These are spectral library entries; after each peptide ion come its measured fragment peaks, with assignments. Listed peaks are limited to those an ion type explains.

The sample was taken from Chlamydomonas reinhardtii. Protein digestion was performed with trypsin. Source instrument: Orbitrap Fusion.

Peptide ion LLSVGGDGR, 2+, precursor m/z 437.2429
175.119 = 18 = y1
199.180 = 55 = a2
232.140 = 24 = y2
461.210 = 39 = y5
560.278 = 10 = y6
647.310 = 100 = y7
760.393 = 15 = y8
Confidence: secure

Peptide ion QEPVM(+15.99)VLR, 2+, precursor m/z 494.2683
175.119 = 15 = y1
230.114 = 34 = a2
240.098 = 28 = b2-18
258.108 = 12 = b2
344.163 = 10 = int PVM(+15.99)
365.717 = 100 = y6^2
387.272 = 16 = y3
470.307 = 10 = y4-64
485.262 = 72 = precursor-18^2
534.307 = 18 = y4
633.374 = 11 = y5
666.430 = 60 = y6-64
730.428 = 72 = y6
Confidence: secure

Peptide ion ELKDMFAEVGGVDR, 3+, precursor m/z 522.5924
102.055 = 3 = a1
120.081 = 14 = F immonium
175.119 = 18 = y1
201.087 = 7 = int AE
215.139 = 5 = a2
273.119 = 4 = y2-17
290.145 = 3 = y2
301.666 = 4 = y6^2
389.214 = 4 = y3
394.143 = 2 = int DMF
409.198 = 3 = b7-18^2
446.235 = 21 = y4
468.245 = 6 = b4-18
486.230 = 3 = y5-17
486.255 = 2 = b4
503.257 = 100 = y5
599.285 = 5 = b5-18
602.325 = 27 = y6
713.357 = 4 = y7-18
731.368 = 14 = y7
746.354 = 10 = b6-18
764.364 = 4 = b6
802.408 = 2 = y8
817.390 = 8 = b7-18
835.400 = 2 = b7
946.432 = 8 = b8-18
964.442 = 8 = b8
Confidence: secure